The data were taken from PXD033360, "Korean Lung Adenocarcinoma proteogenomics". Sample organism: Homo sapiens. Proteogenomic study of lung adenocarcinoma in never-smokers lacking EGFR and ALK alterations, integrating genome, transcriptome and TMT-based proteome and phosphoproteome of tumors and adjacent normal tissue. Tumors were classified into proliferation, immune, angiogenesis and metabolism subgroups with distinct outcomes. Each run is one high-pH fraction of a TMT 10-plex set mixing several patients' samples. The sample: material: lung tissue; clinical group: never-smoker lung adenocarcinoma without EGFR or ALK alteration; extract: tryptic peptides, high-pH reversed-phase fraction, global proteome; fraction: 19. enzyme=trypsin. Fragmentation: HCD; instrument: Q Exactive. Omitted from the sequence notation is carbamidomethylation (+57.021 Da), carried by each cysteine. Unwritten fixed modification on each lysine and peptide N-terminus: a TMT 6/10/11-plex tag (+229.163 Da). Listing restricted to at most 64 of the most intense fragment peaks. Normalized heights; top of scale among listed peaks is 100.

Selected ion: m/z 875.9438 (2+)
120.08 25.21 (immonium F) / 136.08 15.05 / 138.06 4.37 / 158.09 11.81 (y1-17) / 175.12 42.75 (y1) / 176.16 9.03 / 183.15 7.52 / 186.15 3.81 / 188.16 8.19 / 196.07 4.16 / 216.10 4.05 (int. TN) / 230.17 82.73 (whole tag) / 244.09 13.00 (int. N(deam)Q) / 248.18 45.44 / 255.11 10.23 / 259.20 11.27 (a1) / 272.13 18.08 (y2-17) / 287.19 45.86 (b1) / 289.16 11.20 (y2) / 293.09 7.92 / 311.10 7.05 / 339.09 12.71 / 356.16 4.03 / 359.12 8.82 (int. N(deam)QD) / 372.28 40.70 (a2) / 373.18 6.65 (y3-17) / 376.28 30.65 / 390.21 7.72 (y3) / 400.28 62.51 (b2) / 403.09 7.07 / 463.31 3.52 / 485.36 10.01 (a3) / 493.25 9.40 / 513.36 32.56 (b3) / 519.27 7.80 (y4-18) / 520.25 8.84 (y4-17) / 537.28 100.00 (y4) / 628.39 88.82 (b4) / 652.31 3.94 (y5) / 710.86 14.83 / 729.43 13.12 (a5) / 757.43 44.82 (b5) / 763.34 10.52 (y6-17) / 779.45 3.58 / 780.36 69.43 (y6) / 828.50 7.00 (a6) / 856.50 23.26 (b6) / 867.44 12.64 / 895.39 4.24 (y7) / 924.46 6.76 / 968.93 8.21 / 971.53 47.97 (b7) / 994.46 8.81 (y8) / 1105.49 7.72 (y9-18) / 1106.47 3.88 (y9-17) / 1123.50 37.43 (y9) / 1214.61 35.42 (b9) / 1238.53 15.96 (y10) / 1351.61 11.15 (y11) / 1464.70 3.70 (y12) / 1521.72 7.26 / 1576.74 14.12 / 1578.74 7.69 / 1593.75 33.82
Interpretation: GLIDEVN(deam)QDFTNR
Estimated confidence: 99%
Explained intensity: 77%
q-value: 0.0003
Neutral mass: 1749.873 Da